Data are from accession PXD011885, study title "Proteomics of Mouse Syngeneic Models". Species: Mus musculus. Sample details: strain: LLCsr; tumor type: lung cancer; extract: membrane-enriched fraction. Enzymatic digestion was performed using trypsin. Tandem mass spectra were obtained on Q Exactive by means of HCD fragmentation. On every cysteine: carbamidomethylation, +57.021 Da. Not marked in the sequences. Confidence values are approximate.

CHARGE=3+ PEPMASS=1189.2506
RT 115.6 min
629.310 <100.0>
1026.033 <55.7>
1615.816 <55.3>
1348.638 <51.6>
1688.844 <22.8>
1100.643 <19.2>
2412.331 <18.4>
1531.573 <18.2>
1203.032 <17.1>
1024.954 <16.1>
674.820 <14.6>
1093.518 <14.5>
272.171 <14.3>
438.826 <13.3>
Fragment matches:
272.171: y2 +PR
629.310: y5 +PEM
1348.638: y11
674.820: y11 2+
1615.816: y14 +GPL
1026.033: y19 2+
Interpretation: GSIAQAAGAPQTQSSCPPAVAGPLPSMYQIPEMPR, tentative, 60%; another sequence or form, tentative, 40%
Measured neutral mass: 3564.730 Da